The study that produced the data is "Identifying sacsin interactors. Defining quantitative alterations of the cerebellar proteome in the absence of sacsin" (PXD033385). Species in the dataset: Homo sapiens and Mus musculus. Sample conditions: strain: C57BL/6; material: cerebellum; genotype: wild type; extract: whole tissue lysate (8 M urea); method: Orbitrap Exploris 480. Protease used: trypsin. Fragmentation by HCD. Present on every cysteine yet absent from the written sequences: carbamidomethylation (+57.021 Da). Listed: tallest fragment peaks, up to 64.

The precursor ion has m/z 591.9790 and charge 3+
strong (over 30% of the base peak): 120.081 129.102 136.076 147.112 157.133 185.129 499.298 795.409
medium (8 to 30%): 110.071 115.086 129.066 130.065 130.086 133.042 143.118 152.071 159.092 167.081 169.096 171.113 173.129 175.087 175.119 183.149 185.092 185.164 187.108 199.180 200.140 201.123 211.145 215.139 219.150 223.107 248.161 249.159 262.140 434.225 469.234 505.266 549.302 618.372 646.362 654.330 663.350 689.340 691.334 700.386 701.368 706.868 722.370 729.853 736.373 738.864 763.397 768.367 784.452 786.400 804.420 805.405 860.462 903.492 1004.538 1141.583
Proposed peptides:
  ALLSTM(+15.99)HTVLWAGETK: 0.99
Modified residues: oxidation on M6
Elemental formula: C79H128N20O24S
Calculated monoisotopic mass: 1772.9131 Da
Precursor error: +1.2 ppm
Intensity explained: 45%
Bond coverage: 11 of 15
Fragment assignments: 110.071 is immonium H, 129.102 is y1-H2O, 130.086 is y1-NH3, 147.112 is y1, 157.133 is a2, 159.092 is immonium W, 185.129 is b2, 248.161 is y2, 434.225 is y4, 505.266 is y5, 691.334 is y6, 729.853 is y13-H2O 2+, 738.864 is y13 2+, 786.400 is y7-H2O, 795.409 is y14 2+, 804.420 is y7, 805.405 is b15-H2O 2+, 903.492 is y8, 1004.538 is y9, 1141.583 is y10